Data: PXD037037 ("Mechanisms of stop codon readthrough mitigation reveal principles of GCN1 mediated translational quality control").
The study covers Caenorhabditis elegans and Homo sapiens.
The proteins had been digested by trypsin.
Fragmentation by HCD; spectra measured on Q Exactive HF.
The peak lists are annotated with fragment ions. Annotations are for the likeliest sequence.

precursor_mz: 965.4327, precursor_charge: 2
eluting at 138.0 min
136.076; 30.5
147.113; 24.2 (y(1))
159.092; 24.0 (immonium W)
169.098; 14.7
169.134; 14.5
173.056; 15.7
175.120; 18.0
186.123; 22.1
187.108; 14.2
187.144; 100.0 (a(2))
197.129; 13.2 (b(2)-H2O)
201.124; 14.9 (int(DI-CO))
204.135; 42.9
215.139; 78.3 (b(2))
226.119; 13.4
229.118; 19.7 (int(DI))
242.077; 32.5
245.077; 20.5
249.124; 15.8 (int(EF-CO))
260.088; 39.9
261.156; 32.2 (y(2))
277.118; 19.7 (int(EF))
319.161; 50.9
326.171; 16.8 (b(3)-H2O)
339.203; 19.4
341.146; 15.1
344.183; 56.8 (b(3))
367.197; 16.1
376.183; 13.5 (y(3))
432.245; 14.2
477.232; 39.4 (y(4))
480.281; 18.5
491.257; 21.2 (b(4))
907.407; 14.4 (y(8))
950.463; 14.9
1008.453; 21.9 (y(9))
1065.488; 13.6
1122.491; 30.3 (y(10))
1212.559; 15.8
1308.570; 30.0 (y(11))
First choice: TLEFMWNTSDDITDNK [secure]
Modified residues: none
Chemical formula: C83H124N20O31S
Theoretical neutral mass: 1928.8462 Da
Explained intensity: 56%
Measured neutral mass: 1928.851 Da